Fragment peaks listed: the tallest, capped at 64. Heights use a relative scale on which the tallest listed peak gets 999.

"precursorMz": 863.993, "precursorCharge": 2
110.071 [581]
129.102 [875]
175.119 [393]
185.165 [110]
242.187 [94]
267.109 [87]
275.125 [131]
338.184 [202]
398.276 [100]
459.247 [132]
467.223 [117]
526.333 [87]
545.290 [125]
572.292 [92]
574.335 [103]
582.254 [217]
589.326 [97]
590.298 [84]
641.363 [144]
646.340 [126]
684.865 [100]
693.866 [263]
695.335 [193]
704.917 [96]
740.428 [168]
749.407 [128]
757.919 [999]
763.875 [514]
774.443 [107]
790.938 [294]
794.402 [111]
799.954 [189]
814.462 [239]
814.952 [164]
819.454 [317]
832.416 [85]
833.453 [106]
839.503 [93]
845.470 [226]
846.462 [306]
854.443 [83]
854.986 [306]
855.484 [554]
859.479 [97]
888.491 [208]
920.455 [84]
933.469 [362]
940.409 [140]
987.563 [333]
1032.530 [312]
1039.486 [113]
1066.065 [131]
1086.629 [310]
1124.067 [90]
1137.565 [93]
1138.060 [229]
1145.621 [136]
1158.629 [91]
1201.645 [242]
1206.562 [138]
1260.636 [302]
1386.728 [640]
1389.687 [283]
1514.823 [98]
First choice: VLKGQDVVNSIVRGDK
P(correct): 0.99
Mods: none; Molecular formula: C74H131N23O24; Monoisotopic mass: 1725.9737 Da; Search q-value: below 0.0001; Protein match: Peptidyl-prolyl cis-trans isomerase (Amuc_0949, B2UQP6); Location: 148-163; Neutral mass: 1725.971 Da; Order not shown by the fragments: S10-I11, V12-R13, G14-D15
Fragment annotation: 757.919 -> y14^2; 129.102 -> y1-H2O; 1386.728 -> y13; 855.484 -> precursor-NH3^2; 987.563 -> y9; 1086.629 -> y10; 854.986 -> precursor-H2O^2; 790.938 -> b15^2; 693.866 -> y13^2; 1201.645 -> y11; 814.462 -> y15^2; 888.491 -> y8; 740.428 -> b7; 641.363 -> b6; 749.407 -> y14-NH3^2; 185.165 -> a2; 774.443 -> y7; 574.335 -> y5; 684.865 -> y13-H2O^2; 398.276 -> b4; 1514.823 -> y14; 704.917 -> b13^2; 242.187 -> internal LK; 839.503 -> b8; 526.333 -> b5

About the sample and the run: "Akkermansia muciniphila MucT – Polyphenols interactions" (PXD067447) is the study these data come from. The sample analysed here came from Akkermansia muciniphila ATCC BAA-835. Recorded for this sample: strain: MucT (ATCC BAA-835); material: cells; medium: basal medium; treatment: vehicle control; time: 12 h. Protein cleavage by trypsin. Instrument: Orbitrap Exploris 480; fragmentation: HCD.